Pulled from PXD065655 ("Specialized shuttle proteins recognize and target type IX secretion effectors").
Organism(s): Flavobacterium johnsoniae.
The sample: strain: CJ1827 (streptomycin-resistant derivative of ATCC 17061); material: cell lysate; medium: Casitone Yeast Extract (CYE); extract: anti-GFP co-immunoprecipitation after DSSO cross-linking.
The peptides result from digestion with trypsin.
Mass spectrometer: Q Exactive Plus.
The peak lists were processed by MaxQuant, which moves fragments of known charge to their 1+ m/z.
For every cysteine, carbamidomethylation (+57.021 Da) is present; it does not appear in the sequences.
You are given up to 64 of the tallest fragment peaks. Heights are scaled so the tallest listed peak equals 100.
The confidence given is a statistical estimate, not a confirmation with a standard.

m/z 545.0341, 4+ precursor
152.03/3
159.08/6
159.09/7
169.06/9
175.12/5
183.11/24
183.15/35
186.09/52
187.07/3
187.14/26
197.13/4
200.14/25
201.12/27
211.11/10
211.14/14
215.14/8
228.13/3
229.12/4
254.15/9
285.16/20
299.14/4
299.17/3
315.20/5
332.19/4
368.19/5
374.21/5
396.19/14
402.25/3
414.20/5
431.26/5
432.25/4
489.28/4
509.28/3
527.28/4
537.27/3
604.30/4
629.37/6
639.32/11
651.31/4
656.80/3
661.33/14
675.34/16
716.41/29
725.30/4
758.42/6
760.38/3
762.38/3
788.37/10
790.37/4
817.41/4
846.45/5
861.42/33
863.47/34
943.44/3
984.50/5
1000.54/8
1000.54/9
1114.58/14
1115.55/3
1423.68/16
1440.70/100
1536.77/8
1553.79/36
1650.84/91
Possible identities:
1) EVGQIPIYYNHFSTGRPAK: 99%
Modifications: none; Backbone bonds with an ion: 12 of 18; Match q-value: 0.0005; Protein match: Periplasmic beta-glucosidase (SAMN05444388_101366, A0A1M5GDM2); Observed mass: 2176.107 Da; Residues whose order the peaks leave open: E1-V2, G3-Q4, T14-R16, P17-K19
Annotated peaks: {"int(TG)": 159.08, "int(IP-CO)": 183.15, "int(GQ)": 186.09, "y2-H2O": 200.14, "a2": 201.12, "b2-H2O": 211.11, "int(IP)": 211.14, "b2": 229.12, "int(VGQ)": 285.16, "int(GQI)": 299.17, "y3": 315.20, "int(PIY)": 374.21, "b4-H2O": 396.19, "b4": 414.20, "b5-H2O": 509.28, "b5": 527.28, "int(PIYY)": 537.27, "y6": 629.37, "y11^2+": 639.32, "int(PIYYN)": 651.31, "y7": 716.41, "int(PIYYNH)": 788.37, "y14-NH3^2+": 817.41, "y8-NH3": 846.45, "y8": 863.47, "y9": 1000.54, "y10": 1114.58, "y12-NH3": 1423.68, "y12": 1440.70, "y13-NH3": 1536.77, "y13": 1553.79, "y14": 1650.84}